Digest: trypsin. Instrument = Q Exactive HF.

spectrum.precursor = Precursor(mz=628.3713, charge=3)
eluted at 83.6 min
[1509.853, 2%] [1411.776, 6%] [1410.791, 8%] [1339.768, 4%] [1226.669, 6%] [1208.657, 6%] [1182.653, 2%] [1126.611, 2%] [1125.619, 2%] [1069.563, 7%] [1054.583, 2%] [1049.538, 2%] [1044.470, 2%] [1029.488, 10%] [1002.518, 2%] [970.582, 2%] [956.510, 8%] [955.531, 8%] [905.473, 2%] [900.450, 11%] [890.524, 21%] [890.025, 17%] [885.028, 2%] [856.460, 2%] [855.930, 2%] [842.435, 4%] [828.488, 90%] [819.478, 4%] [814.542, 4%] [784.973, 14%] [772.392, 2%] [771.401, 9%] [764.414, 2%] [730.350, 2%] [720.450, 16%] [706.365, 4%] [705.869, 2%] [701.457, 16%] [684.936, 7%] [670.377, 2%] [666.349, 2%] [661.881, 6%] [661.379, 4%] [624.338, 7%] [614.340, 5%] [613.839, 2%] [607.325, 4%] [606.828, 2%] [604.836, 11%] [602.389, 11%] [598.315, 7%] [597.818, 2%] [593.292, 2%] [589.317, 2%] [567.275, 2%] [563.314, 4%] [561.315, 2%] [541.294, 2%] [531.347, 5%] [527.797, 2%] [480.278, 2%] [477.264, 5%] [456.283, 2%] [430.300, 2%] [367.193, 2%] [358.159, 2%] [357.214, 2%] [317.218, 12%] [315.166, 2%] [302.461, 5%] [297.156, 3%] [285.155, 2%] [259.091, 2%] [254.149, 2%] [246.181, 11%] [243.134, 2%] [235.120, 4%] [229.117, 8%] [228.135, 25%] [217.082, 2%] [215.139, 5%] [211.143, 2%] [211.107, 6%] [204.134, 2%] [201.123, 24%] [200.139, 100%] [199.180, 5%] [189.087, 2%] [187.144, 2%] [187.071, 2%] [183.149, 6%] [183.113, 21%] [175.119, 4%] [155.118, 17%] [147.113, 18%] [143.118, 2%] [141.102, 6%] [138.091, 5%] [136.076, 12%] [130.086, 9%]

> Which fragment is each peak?
| m/z | ion |
|---|---|
| 147.113 | y1 +K |
| 246.181 | y2 +V |
| 317.218 | y3 +A |
| 430.300 | y4 +I |
| 531.347 | y5 +T |
| 602.389 | y6 +A |
| 701.457 | y7 +V |
| 814.542 | y8 +I |
| 684.936 | y13^2 |
| 720.450 | y14^2 +A |
| 784.973 | y15^2 +E |
| 828.488 | y16^2 +S |
| 885.028 | y17^2 +L |
| 228.135 | b2 +NL |
| 315.166 | b3 +S |
| 1069.563 | b10 |
| 1182.653 | b11 +I |
| 130.086 | y1-17 |
| 211.107 | b2-17 |
| 297.156 | b3-18 |
| 200.139 | a2 |
| 183.113 | internal-LS-18 |
| 187.144 | internal-TI-28 |
| 189.087 | internal-SE-28 |
| 201.123 | internal-LS |
| 215.139 | internal-TI |
| 217.082 | internal-SE |
| 229.117 | internal-DL |
| 357.214 | internal-ATIA |

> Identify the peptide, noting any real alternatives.
NLSEAGLRDLIVATIAVK
Reliability: near certain
Other candidates: none